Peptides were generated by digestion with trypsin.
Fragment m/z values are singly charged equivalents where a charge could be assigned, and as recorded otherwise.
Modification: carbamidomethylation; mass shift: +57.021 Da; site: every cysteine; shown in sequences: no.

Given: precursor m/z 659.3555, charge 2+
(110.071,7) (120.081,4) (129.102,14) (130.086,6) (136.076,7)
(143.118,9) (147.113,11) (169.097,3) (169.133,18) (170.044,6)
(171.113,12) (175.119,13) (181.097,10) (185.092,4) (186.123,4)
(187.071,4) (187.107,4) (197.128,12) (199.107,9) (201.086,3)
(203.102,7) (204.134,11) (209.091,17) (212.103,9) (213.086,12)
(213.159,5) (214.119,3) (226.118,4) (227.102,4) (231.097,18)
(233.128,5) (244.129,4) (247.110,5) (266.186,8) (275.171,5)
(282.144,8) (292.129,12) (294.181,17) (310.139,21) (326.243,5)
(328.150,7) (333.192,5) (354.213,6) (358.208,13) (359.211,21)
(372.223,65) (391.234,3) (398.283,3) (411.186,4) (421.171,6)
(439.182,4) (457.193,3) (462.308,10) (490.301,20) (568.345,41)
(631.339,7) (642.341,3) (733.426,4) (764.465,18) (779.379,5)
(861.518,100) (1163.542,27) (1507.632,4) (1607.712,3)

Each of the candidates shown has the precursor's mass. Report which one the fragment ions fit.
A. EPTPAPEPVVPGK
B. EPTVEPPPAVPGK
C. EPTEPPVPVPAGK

The answer is C, EPTEPPVPVPAGK.

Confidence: 99%
Ion assignments: y1 147.113; y2 204.134; y3 275.171; y4 372.223; y6 568.345; y8 764.465; y9 861.518; b2 227.102; b3 328.150; b4 457.193; y1-H2O 129.102; y1-NH3 130.086; y2-H2O 186.123; y2-NH3 187.107; y4-H2O 354.213; b2-H2O 209.091; b3-H2O 310.139; b4-H2O 439.182; a2 199.107; int(PA) 169.097; int(PV-CO) 169.133; int(PV) 197.128; int(TE-CO) 203.102; int(TE-H2O) 213.086; int(PAG) 226.118; int(TE) 231.097; int(PPV) 294.181; int(PPVP) 391.234; int(PPVPV) 490.301